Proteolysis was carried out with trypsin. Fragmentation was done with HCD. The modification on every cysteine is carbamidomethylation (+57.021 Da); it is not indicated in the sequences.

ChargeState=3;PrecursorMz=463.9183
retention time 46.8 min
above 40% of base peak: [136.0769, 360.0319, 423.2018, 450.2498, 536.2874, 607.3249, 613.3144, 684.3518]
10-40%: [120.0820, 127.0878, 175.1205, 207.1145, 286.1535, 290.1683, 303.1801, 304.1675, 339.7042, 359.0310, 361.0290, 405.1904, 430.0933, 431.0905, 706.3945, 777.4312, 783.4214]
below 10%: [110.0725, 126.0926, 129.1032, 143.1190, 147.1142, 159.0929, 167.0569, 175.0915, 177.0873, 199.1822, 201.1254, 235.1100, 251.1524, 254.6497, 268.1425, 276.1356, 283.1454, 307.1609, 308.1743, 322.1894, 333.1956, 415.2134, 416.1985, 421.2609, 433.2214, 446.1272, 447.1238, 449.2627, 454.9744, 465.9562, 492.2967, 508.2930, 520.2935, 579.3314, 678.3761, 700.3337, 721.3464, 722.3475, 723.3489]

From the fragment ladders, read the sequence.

In neutral form, the 3+ precursor at m/z 463.9183 has a mass of 1388.733 Da.

y ions read from the C-terminal end; the starting point is water plus a proton (19.018):
y1 175.1205: +156.1027 = R
y2 303.1801: +128.0596 = Q
y3 450.2498: +147.0697 = F
y4 613.3144: +163.0646 = Y
y5 684.3518: +71.0374 = A
y6 783.4214: +99.0696 = V
Interval from the last y ion to the full peptide (MH+): 606.32 = an unassigned stretch

b series read N-terminus first; origin at a proton (1.007):
b 423.2018: +422.1945 = an unassigned stretch
b 536.2874: +113.0856 = L/I
b 607.3249: +71.0375 = A
b 706.3945: +99.0696 = V
b 777.4312: +71.0367 = A

Partial sequence: [422.1945 Da]LAVAYFQR. L = Leu or Ile.

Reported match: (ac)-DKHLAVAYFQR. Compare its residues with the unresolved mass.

422.1945 Da is (ac)-DKH, whose residues add up to 422.191.
The peptide's calculated mass is 1388.720 Da.

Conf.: very high, 99%
Peak annotations: 110.07 [H immonium] | 120.08 [F immonium] | 136.08 [Y immonium] | 175.12 [y1] | 207.11 [int. AY-CO] | 235.11 [int. AY] | 251.15 [int. HL] | 276.14 [int. FQ] | 286.15 [y2-NH3] | 303.18 [y2] | 304.17 [b5++] | 307.16 [y4++] | 322.19 [int. HLA] | 405.19 [b3-H2O] | 421.26 [int. HLAV] | 423.20 [b3] | 433.22 [y3-NH3] | 450.25 [y3] | 508.29 [a4] | 536.29 [b4] | 579.33 [a5] | 607.32 [b5] | 613.31 [y4] | 684.35 [y5] | 706.39 [b6] | 777.43 [b7] | 783.42 [y6]